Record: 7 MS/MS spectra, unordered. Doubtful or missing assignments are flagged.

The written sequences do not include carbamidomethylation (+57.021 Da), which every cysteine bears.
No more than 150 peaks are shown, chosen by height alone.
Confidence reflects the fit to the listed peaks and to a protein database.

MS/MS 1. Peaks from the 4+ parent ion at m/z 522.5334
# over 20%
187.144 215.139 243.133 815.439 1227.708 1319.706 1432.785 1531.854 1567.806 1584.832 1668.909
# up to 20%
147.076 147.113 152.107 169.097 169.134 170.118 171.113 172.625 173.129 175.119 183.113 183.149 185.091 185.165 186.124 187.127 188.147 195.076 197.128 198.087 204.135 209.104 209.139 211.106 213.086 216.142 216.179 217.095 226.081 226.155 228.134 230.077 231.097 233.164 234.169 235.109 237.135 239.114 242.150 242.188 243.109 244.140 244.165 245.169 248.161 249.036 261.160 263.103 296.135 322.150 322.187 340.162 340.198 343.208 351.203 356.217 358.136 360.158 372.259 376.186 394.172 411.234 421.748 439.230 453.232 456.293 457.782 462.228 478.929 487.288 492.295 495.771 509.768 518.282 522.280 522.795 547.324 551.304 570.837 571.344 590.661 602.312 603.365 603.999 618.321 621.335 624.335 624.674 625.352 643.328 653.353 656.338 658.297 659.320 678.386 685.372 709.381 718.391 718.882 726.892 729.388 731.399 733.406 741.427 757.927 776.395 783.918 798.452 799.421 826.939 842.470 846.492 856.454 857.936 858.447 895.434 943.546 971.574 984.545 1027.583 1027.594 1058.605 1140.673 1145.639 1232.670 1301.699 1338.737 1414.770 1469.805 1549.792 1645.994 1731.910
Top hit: unassigned

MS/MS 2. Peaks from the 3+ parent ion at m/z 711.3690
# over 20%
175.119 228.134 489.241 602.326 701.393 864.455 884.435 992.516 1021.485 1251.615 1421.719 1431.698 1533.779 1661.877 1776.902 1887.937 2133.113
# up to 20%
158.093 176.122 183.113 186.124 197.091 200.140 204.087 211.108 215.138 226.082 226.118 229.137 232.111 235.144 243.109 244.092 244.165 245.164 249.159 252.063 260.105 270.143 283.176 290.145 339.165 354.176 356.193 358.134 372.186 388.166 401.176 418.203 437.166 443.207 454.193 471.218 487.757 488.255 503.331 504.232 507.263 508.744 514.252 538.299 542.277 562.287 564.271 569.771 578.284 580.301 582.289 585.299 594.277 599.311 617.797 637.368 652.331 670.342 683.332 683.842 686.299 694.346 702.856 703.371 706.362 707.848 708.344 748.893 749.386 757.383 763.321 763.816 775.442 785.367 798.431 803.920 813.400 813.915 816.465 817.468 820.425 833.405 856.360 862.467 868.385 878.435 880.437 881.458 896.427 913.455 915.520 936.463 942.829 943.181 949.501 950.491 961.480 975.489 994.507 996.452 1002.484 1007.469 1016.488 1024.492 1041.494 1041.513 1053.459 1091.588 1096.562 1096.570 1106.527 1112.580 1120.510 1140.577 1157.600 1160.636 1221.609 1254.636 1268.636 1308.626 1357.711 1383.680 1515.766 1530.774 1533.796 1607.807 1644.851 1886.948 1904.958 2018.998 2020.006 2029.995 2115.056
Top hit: no reliable match

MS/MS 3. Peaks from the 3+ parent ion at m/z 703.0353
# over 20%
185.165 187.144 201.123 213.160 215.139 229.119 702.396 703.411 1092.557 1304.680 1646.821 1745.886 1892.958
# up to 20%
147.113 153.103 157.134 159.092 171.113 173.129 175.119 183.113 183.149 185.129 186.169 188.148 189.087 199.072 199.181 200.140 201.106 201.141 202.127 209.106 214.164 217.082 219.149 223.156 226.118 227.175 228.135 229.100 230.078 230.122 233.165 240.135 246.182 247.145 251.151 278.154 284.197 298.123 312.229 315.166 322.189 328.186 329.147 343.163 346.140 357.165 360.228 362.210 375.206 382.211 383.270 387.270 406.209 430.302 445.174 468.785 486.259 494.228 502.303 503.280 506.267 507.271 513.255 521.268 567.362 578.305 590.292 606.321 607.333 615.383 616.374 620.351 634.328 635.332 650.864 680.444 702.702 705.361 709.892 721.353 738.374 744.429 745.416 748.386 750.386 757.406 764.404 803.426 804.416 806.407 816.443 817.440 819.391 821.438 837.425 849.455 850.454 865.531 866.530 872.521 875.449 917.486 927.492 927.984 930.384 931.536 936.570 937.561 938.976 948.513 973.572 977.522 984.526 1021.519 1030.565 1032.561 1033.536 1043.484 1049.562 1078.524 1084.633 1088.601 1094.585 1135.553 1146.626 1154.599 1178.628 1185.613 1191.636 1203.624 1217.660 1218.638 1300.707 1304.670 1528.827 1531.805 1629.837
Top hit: none found

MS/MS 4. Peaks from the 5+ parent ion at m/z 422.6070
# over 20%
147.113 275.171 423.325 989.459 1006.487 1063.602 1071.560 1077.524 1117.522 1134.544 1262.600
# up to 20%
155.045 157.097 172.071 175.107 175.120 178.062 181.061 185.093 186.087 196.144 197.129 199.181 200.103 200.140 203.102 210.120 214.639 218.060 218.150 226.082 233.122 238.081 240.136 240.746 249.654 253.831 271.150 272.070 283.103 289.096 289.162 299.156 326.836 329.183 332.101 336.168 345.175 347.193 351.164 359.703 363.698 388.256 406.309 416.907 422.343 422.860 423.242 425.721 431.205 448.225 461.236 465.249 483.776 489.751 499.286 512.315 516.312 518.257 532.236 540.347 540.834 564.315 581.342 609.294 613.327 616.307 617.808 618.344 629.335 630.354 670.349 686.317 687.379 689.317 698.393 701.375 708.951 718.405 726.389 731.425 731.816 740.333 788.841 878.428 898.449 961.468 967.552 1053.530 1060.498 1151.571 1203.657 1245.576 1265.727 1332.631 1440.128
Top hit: unassigned

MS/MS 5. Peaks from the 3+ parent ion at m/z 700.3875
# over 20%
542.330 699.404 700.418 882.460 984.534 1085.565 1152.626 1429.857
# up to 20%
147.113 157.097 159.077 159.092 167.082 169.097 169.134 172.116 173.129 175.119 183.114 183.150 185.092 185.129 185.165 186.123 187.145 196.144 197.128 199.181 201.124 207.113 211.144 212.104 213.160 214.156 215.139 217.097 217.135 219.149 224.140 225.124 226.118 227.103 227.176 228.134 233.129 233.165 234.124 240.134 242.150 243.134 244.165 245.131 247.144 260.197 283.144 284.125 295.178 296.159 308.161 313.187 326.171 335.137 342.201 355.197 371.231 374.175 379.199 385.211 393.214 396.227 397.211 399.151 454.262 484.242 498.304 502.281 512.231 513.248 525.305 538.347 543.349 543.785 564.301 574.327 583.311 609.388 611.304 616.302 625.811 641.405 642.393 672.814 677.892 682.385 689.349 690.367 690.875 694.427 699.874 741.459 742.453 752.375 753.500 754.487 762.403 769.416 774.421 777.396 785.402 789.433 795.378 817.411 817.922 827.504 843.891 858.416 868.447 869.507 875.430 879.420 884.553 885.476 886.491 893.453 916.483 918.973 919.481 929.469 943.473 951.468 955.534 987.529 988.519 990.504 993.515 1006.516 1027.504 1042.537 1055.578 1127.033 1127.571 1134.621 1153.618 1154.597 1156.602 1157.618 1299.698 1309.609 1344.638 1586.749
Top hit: not identified

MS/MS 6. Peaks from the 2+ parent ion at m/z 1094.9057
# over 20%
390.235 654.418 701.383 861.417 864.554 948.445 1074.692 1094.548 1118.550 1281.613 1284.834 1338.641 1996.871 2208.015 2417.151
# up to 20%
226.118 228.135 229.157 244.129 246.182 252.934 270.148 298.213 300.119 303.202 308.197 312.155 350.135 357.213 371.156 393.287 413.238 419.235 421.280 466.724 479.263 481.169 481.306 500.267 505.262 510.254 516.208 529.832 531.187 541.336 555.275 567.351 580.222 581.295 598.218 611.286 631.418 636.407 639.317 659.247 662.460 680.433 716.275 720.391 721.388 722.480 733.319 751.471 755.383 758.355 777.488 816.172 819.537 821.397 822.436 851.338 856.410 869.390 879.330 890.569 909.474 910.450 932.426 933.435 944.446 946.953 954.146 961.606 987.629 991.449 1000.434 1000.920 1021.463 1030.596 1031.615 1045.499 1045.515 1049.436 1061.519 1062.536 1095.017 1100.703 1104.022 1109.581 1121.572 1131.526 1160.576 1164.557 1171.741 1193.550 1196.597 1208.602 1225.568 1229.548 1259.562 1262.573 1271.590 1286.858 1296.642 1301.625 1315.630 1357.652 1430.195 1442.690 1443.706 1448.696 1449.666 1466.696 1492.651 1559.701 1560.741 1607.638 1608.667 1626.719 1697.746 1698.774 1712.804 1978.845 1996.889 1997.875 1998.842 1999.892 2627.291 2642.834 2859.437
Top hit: unidentified

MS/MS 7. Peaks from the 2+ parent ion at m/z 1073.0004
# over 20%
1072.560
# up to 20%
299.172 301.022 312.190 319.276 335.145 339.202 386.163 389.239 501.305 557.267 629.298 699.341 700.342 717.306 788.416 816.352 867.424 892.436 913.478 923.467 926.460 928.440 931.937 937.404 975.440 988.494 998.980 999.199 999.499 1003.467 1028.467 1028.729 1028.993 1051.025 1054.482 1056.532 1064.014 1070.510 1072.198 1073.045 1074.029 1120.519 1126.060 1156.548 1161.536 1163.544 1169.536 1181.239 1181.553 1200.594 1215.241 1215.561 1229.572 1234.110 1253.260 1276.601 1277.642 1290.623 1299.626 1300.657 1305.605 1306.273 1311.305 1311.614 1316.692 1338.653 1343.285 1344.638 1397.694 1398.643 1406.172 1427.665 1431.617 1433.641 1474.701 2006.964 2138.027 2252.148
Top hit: not identified

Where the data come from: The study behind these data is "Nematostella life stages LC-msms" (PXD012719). The biological source of the sample is Nematostella vectensis. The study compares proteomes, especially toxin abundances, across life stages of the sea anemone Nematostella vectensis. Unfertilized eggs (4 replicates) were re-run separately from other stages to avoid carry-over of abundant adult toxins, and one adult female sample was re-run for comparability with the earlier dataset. Peptides were generated by digestion with trypsin. These spectra were measured on Q Exactive. Where isotope peaks gave a fragment's charge, it was converted to its singly charged m/z.